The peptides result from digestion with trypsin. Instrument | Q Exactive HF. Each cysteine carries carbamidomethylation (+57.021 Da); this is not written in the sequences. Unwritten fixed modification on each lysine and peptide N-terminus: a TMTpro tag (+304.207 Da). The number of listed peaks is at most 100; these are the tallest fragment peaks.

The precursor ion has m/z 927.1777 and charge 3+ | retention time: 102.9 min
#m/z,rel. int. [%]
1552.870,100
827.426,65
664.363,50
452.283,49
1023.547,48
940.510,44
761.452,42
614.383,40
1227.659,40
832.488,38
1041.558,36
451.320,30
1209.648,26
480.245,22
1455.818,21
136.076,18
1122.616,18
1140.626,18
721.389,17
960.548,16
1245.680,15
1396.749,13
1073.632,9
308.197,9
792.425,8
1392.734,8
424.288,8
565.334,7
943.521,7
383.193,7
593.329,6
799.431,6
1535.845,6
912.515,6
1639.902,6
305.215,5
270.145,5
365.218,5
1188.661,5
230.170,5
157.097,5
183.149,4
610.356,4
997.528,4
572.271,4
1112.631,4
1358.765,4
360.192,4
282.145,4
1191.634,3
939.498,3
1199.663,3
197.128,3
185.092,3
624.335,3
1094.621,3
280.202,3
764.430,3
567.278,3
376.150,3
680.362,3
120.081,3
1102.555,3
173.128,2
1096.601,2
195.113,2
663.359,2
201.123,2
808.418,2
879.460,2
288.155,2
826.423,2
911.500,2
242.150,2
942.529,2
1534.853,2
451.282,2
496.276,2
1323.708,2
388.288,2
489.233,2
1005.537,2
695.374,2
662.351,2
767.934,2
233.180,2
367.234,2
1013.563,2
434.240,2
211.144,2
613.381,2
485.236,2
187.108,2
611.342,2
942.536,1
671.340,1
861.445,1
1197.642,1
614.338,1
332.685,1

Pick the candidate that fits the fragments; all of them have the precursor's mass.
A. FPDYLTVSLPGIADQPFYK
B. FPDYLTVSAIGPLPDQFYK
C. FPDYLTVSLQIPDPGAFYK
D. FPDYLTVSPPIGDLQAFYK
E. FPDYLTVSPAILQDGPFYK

D, that is, FPDYLTVSPPIGDLQAFYK. b and y ions matched: 12 for A, 12 for B, 13 for C, 20 for D and 13 for E.

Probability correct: 99%
What each peak is:
| m/z | ion |
|---|---|
| 451.32 | y1 +K |
| 614.38 | y2 +Y |
| 761.45 | y3 +F |
| 832.49 | y4 +A |
| 960.55 | y5 +Q |
| 1073.63 | y6 +L |
| 1188.66 | y7 +D |
| 1245.68 | y8 +G |
| 1358.77 | y9 +I |
| 1455.82 | y10 +P |
| 1552.87 | y11 +P |
| 1639.90 | y12 +S |
| 452.28 | b1 +F |
| 664.36 | b3 +PD |
| 827.43 | b4 +Y |
| 940.51 | b5 +L |
| 1041.56 | b6 +T |
| 1140.63 | b7 +V |
| 1227.66 | b8 +S |
| 1534.85 | b11 +PPI |
| 943.52 | y5-NH3 |
| 614.34 | y8-H2O^2 |
| 1535.85 | y11-NH3 |
| 767.93 | y11-H2O^2 |
| 911.50 | y14-H2O^2 |
| 1023.55 | b6-H2O |
| 1122.62 | b7-H2O |
| 1209.65 | b8-H2O |
| 424.29 | a1 |
| 799.43 | a4 |
| 912.52 | a5 |
| 1013.56 | a6 |
| 1112.63 | a7 |
| 1199.66 | a8 |
| 157.10 | internal SP-CO |
| 173.13 | internal TV-CO |
| 183.15 | internal PI-CO |
| 185.09 | internal SP |
| 187.11 | internal VS |
| 195.11 | internal PP |
| 201.12 | internal TV |
| 211.14 | internal PI |
| 242.15 | internal LQ |
| 270.15 | internal TVS-H2O |
| 282.15 | internal SPP |
| 288.16 | internal TVS |
| 308.20 | internal PPI |
| 365.22 | internal PPIG |
| 376.15 | internal PDY |
| 383.19 | internal PIGD |
| 480.25 | internal PPIGD |
| 489.23 | internal PDYL |
| 496.28 | internal PIGDL |
| 593.33 | internal PPIGDL |
| 624.34 | internal PIGDLQ |
| 120.08 | immonium F |
| 136.08 | immonium Y |
| 305.22 | cleaved tag |